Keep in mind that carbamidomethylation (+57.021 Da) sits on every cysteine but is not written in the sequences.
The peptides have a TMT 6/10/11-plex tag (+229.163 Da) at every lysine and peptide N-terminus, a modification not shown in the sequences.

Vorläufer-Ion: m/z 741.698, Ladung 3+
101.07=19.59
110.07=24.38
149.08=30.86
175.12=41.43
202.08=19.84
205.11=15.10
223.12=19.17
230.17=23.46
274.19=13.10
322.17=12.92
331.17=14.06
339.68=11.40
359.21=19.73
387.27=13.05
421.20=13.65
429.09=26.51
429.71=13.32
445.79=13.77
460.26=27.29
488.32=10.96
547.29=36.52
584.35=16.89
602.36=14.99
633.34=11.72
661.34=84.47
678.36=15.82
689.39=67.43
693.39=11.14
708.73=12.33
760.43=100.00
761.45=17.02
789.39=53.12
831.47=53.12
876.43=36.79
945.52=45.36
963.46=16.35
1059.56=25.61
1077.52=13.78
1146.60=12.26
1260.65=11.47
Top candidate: ETSNQSSNSNNAASNTLVR
How sure: 99%
Theoretical neutral mass: 2222.0726 Da
Backbone bonds with an ion: 17 of 18
Protein: Nibrin (Nbn, Q9JIL9)
Species: Rattus norvegicus
Residues whose order the peaks leave open: N8-S9
Assigned peaks:
m/z 175.12: y_1 +R
m/z 274.19: y_2 +V
m/z 387.27: y_3 +L
m/z 488.32: y_4 +T
m/z 602.36: y_5 +N
m/z 689.39: y_6 +S
m/z 760.43: y_7 +A
m/z 831.47: y_8 +A
m/z 945.52: y_9 +N
m/z 1059.56: y_10 +N
m/z 359.21: b_1 +E
m/z 460.26: b_2 +T
m/z 547.29: b_3 +S
m/z 661.34: b_4 +N
m/z 789.39: b_5 +Q
m/z 876.43: b_6 +S
m/z 963.46: b_7 +S
m/z 584.35: y_5-H2O
m/z 633.34: a_4
m/z 202.08: int. SN
m/z 101.07: immonium Q
m/z 230.17: whole tag

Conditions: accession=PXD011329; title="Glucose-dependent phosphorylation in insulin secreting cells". Sample source (organism): Rattus norvegicus. Experimental condition: strain: INS-1E; material: cell lysate; medium: Krebs-Ringer bicarbonate HEPES buffer; extract: TiO2 phosphopeptide-enriched; multiplexed conditions: high glucose 16.7 mM and low glucose 2.5 mM at 5, 30 and 60 min. Protease for the digest: trypsin. Instrument for these spectra: LTQ Orbitrap Elite.